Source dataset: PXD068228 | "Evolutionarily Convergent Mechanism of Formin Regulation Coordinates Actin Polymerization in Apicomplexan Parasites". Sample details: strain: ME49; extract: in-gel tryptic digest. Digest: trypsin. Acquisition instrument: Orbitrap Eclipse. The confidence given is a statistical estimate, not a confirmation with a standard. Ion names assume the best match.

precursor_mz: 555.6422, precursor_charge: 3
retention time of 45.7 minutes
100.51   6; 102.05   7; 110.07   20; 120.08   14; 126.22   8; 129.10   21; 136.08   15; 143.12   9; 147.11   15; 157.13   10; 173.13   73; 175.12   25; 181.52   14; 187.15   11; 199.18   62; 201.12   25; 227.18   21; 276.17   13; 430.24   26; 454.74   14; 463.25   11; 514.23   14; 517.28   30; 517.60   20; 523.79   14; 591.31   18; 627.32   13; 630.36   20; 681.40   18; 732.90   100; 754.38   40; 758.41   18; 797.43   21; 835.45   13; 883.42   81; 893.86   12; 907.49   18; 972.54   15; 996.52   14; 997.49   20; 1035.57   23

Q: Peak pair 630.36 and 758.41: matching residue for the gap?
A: The gap comes to 128.05. The residue that fits is glutamine (Q), residue mass 128.06.

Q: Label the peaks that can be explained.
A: 175.12 is y1; 276.17 is y2; 430.24 is y4; 517.28 is y5; 630.36 is y6; 758.41 is y7; 732.90 is y14²⁺; 201.12 is b2; 681.40 is b7; 907.49 is b9; 1035.57 is b10; 173.13 is a2; 102.05 is immonium E

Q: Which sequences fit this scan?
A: SLGGRPLPEQLSPGTR
Match confidence: very strong

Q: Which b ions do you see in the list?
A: b2, b7, b9 and b10.